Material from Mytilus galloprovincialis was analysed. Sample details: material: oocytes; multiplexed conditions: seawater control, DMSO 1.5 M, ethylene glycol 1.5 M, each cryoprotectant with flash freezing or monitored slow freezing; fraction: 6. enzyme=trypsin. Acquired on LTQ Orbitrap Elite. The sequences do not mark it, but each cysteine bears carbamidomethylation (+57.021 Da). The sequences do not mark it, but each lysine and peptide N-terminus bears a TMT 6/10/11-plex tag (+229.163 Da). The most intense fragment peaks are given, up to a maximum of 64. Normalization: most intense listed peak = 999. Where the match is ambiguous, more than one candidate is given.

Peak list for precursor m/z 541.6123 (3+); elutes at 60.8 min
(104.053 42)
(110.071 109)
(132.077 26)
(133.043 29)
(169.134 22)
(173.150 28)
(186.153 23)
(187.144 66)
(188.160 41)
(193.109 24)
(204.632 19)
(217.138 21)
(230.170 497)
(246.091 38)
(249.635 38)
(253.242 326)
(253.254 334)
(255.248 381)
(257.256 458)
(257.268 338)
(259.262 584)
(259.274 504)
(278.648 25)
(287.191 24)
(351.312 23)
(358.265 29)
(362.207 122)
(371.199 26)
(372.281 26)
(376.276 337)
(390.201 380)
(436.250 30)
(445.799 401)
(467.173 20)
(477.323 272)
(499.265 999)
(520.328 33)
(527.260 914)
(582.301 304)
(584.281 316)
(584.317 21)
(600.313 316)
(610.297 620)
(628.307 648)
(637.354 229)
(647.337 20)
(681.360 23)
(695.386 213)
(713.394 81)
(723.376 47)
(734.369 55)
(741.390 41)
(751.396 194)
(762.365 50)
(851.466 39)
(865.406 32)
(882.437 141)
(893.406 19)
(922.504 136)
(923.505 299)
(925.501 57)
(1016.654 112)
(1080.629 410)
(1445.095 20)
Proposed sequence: CHTIMNCTK
Posterior probability: 99%
Elemental formula: C61[13C]8H117N17[15N]2O19S3
Error: +0.4 ppm
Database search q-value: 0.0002
Protein match: Succinate dehydrogenase [ubiquinone] iron-sulfur subunit, mitochondrial (MGAL_10B013957, A0A8B6BH70)
Position in protein: 243-251
Protein's organism: Mytilus galloprovincialis
Observed mass: 1621.815 Da
Residues the ladder does not order: none
Peak labels: 376.276 (y1); 477.323 (y2); 637.354 (y3); 751.396 (y4); 882.437 (y5); 390.201 (b1); 527.260 (b2); 628.307 (b3); 741.390 (b4); 371.199 (b4++); 358.265 (y1-H2O); 734.369 (y4-NH3); 865.406 (y5-NH3); 610.297 (b3-H2O); 723.376 (b4-H2O); 362.207 (a1); 499.265 (a2); 600.313 (a3); 713.394 (a4); 246.091 (MN internal); 104.053 (imm M); 110.071 (imm H); 133.043 (imm C(cam)); 230.170 (cleaved tag)